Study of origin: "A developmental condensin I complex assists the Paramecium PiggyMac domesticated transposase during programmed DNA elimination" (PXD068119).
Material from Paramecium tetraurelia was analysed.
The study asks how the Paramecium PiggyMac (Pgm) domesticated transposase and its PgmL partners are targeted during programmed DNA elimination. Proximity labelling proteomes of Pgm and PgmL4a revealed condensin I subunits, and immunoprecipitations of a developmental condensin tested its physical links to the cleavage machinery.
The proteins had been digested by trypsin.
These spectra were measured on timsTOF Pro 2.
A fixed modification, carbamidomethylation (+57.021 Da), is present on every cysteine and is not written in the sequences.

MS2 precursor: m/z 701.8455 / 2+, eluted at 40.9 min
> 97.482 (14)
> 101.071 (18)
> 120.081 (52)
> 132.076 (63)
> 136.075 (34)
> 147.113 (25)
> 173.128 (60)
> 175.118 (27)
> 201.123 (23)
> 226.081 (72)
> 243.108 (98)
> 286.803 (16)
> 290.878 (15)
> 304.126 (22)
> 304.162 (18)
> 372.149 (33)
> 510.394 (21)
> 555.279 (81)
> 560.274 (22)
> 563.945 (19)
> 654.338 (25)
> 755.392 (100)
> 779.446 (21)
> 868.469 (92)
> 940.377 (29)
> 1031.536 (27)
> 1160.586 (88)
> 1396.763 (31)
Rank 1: NQEYLTVYSASK
Confidence: near certain, 99%
Next best: none close
Molecular formula: C62H95N15O22
Monoisotopic mass: 1401.6776 Da
Explained intensity: 68%
Backbone bonds with an ion: 7 of 11
From protein: Uncharacterized protein (GSPATT00031502001, A0BRV4)
Position in protein: 165-176
Organism: Paramecium tetraurelia
Fragment matches:
y1	147.113
y5	555.279
y6	654.338
y7	755.392
y8	868.469
y9	1031.536
y10	1160.586
b2	243.108
b3	372.149
b2-17	226.081
int TV-28	173.128
int TV	201.123
Imm-Q	101.071
Imm-Y	136.075